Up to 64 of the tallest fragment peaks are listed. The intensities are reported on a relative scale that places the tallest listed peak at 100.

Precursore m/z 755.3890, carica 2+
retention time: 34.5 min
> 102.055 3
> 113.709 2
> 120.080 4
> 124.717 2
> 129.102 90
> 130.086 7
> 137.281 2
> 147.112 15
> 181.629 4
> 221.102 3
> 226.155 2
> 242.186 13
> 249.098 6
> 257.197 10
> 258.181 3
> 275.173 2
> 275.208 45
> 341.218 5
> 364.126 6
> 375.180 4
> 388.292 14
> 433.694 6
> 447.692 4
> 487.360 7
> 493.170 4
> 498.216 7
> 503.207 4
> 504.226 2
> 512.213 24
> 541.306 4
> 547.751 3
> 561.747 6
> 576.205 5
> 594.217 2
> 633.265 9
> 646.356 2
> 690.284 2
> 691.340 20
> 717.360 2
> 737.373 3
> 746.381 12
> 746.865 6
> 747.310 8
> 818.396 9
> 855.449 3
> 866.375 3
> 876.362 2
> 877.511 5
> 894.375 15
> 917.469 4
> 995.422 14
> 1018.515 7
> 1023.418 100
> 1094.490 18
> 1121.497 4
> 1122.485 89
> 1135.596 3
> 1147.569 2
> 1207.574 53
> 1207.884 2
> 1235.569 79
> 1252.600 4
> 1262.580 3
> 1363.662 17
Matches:
1) SMREEGGFEVIKK (0.99)
Modifications: none
Calculated mass: 1508.7657 Da
Precursor mass error: -1.5 ppm
Matched intensity: 83%
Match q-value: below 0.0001
Measured neutral mass: 1508.763 Da
Order not shown by the fragments: S1-M2
Explained peaks:
> 102.055 3 (imm E)
> 113.709 2 (none)
> 120.080 4 (imm F)
> 124.717 2 (none)
> 129.102 90 (y1-H2O)
> 130.086 7 (y1-NH3)
> 137.281 2 (none)
> 147.112 15 (y1)
> 181.629 4 (none)
> 221.102 3 (none)
> 226.155 2 (none)
> 242.186 13 (internal IK)
> 249.098 6 (none)
> 257.197 10 (y2-H2O)
> 258.181 3 (y2-NH3)
> 275.173 2 (none)
> 275.208 45 (y2)
> 341.218 5 (none)
> 364.126 6 (none)
> 375.180 4 (b3)
> 388.292 14 (y3)
> 433.694 6 (none)
> 447.692 4 (b8++)
> 487.360 7 (y4)
> 493.170 4 (none)
> 498.216 7 (none)
> 503.207 4 (b9-H2O++)
> 504.226 2 (b4)
> 512.213 24 (b9++)
> 541.306 4 (none)
> 547.751 3 (none)
> 561.747 6 (b10++)
> 576.205 5 (none)
> 594.217 2 (none)
> 633.265 9 (b5)
> 646.356 2 (y11++)
> 690.284 2 (b6)
> 691.340 20 (none)
> 717.360 2 (none)
> 737.373 3 (none)
> 746.381 12 (prec-H2O++)
> 746.865 6 (none)
> 747.310 8 (b7)
> 818.396 9 (none)
> 855.449 3 (none)
> 866.375 3 (none)
> 876.362 2 (b8-H2O)
> 877.511 5 (y8)
> 894.375 15 (b8)
> 917.469 4 (none)
> 995.422 14 (a9)
> 1018.515 7 (none)
> 1023.418 100 (b9)
> 1094.490 18 (a10)
> 1121.497 4 (none)
> 1122.485 89 (b10)
> 1135.596 3 (y10)
> 1147.569 2 (none)
> 1207.574 53 (a11)
> 1207.884 2 (none)
> 1235.569 79 (b11)
> 1252.600 4 (none)
> 1262.580 3 (none)
> 1363.662 17 (b12)

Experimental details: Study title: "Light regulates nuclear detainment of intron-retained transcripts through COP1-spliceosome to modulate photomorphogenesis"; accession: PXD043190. Sample species: Arabidopsis thaliana. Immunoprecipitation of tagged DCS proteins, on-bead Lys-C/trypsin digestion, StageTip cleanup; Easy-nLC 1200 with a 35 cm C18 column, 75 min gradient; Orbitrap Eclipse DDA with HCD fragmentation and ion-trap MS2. Experimental condition: genotype: DCS2 overexpression (YFP tag); treatment: immunoprecipitation bait DCS2 (YFP tag). Proteins were digested with trypsin. Fragmentation method: HCD.